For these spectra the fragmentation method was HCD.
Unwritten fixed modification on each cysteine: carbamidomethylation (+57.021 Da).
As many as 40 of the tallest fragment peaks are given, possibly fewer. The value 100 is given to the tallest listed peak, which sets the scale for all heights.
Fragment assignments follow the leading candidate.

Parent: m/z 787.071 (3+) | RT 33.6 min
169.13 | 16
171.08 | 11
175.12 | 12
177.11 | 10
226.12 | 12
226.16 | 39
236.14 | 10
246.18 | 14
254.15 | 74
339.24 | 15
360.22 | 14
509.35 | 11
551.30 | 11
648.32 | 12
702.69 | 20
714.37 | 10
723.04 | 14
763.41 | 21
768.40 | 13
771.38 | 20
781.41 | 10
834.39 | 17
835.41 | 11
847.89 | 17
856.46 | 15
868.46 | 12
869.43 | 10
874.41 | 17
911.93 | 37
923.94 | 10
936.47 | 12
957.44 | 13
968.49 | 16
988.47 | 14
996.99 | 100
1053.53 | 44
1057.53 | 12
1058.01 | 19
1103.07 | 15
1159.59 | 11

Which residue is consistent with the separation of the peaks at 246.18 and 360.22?
Observed 114.04, residue mass 114.04, matched to asparagine (N).

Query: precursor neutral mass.
Neutral mass = 3 × (m/z − 1.00728) = 2358.191 Da.

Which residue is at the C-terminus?
K = lysine.

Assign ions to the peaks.
* 996.99 = y17^2+
* 254.15 = b3
* 1053.53 = y18^2+
* 226.16 = a3
* 911.93 = y15^2+
* 763.41 = b15^2+
* 702.69 = y18^3+
* 847.89 = y14^2+
* 834.39 = y6
* 968.49 = y16^2+
* 1103.07 = y19^2+
* 856.46 = b16^2+
* 246.18 = y2
* 360.22 = y3
* 988.47 = y17-NH3^2+
* 648.32 = y5
* 936.47 = b17^2+
* 1057.53 = b19^2+
* 236.14 = b3-H2O
* 781.41 = p-NH3^3+

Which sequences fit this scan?
GPVLGLKECTRGSAVWCQNVK [0.99]